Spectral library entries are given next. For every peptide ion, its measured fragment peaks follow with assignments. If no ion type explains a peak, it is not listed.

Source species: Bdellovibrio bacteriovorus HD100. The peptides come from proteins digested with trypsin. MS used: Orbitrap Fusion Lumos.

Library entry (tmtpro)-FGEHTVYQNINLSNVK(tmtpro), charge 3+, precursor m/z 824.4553
200.139: 8.1 (int NI-CO);
201.123: 1.4 (int TV);
228.133: 6.0 (int NI);
243.108: 3.5 (int QN);
292.128: 8.5 (int YQ);
305.214: 9.4 (tag ion);
342.177: 4.0 (int NIN);
356.191: 1.8 (int QNI);
388.206: 47.1 (b(4) 2+);
429.724: 85.4 (b(5)-H2O 2+);
438.729: 100.0 (b(5) 2+);
451.319: 68.3 (y(1));
479.258: 56.0 (b(6)-H2O 2+);
488.263: 45.6 (b(6) 2+);
509.303: 4.4 (b(2));
550.387: 28.9 (y(2));
560.790: 8.5 (b(7)-H2O 2+);
569.795: 34.9 (b(7) 2+);
633.824: 45.8 (b(8) 2+);
638.346: 32.5 (b(3));
664.430: 29.9 (y(3));
681.840: 10.7 (b(9)-H2O 2+);
682.333: 12.2 (b(9)-NH3 2+);
690.845: 78.6 (b(9) 2+);
734.439: 4.9 (y(4)-NH3);
738.878: 5.3 (b(10)-NH3 2+);
747.389: 34.3 (b(10) 2+);
751.461: 68.6 (y(4));
775.404: 24.1 (b(4));
795.895: 12.8 (b(11)-NH3 2+);
804.407: 16.6 (b(11) 2+);
848.459: 4.6 (a(5));
858.439: 6.7 (b(5)-H2O);
860.950: 7.5 (b(12) 2+);
864.545: 21.0 (y(5));
876.451: 23.2 (b(5));
947.526: 5.3 (a(6));
957.507: 10.9 (b(6)-H2O);
960.576: 3.2 (y(6)-H2O);
961.564: 8.7 (y(6)-NH3);
975.520: 28.7 (b(6));
978.589: 34.9 (y(6));
1074.645: 2.0 (y(7)-NH3);
1091.670: 8.7 (y(7));
1110.584: 1.8 (a(7));
1120.569: 1.8 (b(7)-H2O);
1138.584: 16.7 (b(7));
1188.694: 2.9 (y(8)-NH3);
1205.708: 7.9 (y(8));
1266.650: 6.4 (b(8));
1316.747: 2.1 (y(9)-NH3);
1380.692: 5.6 (b(9));
1479.818: 2.2 (y(10)-NH3);
1493.770: 1.7 (b(10));
1607.808: 2.2 (b(11))
Confidence: very strong

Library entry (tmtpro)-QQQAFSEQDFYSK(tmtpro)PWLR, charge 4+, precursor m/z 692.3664
120.081: 39.9 (F immonium);
175.119: 13.9 (y(1));
235.108: 7.1 (int FS);
305.214: 35.4 (tag ion);
405.278: 8.9 (a(1));
433.272: 100.0 (b(1));
474.281: 4.0 (y(3));
502.324: 12.5 (y(5) 2+);
505.950: 11.6 (y(9) 3+);
533.335: 8.2 (a(2));
545.839: 14.6 (y(6) 2+);
554.308: 7.5 (y(4)-NH3);
561.330: 60.4 (b(2));
571.334: 53.2 (y(4));
627.370: 19.2 (y(7) 2+);
661.392: 10.1 (a(3));
689.389: 39.0 (b(3));
700.903: 38.3 (y(8) 2+);
743.401: 11.2 (b(4)-NH3);
758.418: 36.9 (y(9) 2+);
760.425: 53.8 (b(4));
813.933: 9.8 (y(10)-NH3 2+);
822.446: 24.1 (y(10) 2+);
877.959: 5.4 (y(11)-H2O 2+);
886.971: 19.0 (y(11) 2+);
907.490: 11.5 (b(5));
921.481: 6.2 (y(12)-H2O 2+);
930.482: 40.4 (y(12) 2+);
995.007: 4.5 (y(13)-H2O 2+);
995.516: 9.1 (y(13)-H2O 2+ 13C);
1004.019: 24.1 (y(13) 2+);
1039.533: 8.5 (y(14) 2+);
1090.669: 5.9 (y(6));
1400.797: 5.6 (y(8));
1515.838: 6.0 (y(9))
Confidence: very strong

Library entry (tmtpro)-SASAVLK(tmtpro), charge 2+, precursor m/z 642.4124
258.142: 1.6 (int SAV);
305.214: 20.8 (tag ion);
364.252: 5.1 (a(1));
392.246: 28.3 (b(1));
435.290: 4.8 (a(2));
445.272: 3.6 (b(2)-H2O);
451.319: 74.6 (y(1));
463.283: 23.4 (b(2));
522.321: 5.5 (a(3));
532.301: 2.6 (b(3)-H2O);
550.315: 28.1 (b(3));
564.403: 67.6 (y(2));
593.356: 10.0 (a(4));
603.341: 7.6 (b(4)-H2O);
621.352: 68.3 (b(4));
633.408: 16.5 (precursor-H2O 2+);
663.471: 30.0 (y(3));
692.426: 13.1 (a(5));
702.411: 1.7 (b(5)-H2O);
720.420: 100.0 (b(5));
734.508: 16.5 (y(4));
805.513: 4.6 (a(6));
821.540: 23.0 (y(5));
833.503: 63.3 (b(6));
892.578: 17.4 (y(6))
Confidence: very strong